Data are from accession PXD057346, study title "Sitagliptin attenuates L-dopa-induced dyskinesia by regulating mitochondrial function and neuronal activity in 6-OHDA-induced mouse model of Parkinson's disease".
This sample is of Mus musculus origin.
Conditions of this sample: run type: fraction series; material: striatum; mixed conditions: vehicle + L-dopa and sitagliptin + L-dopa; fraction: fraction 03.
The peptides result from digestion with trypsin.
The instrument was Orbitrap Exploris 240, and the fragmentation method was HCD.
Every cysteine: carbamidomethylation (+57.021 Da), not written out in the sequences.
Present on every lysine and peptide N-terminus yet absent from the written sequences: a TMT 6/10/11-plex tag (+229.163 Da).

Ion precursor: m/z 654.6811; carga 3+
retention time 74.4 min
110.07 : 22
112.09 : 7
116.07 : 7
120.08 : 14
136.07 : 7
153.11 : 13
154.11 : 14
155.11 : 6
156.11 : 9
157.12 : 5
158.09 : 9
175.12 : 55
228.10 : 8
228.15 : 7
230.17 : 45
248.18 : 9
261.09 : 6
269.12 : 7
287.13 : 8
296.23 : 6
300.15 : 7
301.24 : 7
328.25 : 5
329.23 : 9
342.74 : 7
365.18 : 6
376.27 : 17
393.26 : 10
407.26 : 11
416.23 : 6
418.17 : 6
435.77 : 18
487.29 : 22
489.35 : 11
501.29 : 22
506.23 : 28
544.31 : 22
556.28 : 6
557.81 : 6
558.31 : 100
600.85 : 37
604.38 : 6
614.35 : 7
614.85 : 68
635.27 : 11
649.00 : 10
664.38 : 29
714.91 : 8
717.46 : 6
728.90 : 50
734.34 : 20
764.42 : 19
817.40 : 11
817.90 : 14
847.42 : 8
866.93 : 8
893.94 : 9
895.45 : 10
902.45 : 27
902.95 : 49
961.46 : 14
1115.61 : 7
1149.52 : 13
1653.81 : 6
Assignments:
| m/z | ion |
|---|---|
| 112.09 | imm R-NH3 |
| 158.09 | y1-NH3 |
| 175.12 | y1 |
| 230.17 | tag ion |
| 261.09 | int(ME) |
| 287.13 | y2-NH3 |
| 300.15 | int(VEA) |
| 301.24 | a1 |
| 329.23 | b1 |
| 418.17 | y3-NH3 |
| 501.29 | b5²⁺ |
| 506.23 | y4 |
| 558.31 | b6²⁺ |
| 614.85 | b7²⁺ |
| 635.27 | y5 |
| 649.00 | precursor-NH3³⁺ |
| 664.38 | b8²⁺ |
| 728.90 | b9²⁺ |
| 734.34 | y6 |
| 764.42 | b10²⁺ |
| 817.40 | y12²⁺ |
| 817.90 | y12²⁺ iso1 |
| 847.42 | y7 |
| 961.46 | y8 |
| 1115.61 | b6 |
Proposed sequence: VKE[Dehydrated]GM[Oxidation]NIVEAMER, good, 90%
Modified residues: dehydration on E3 and oxidation on M5
Chemical formula: C78[13C]8H146N20[15N]2O25S2
Error: -13.5 ppm
Cleavages seen: 8 of 12
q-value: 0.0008
Source protein: Peptidyl-prolyl cis-trans isomerase A (Ppia, P17742)
Position in protein: 132-144
Taxon: Mus musculus
Observed mass: 1961.021 Da
Stretches of unproven order: K2-M5, M11-E12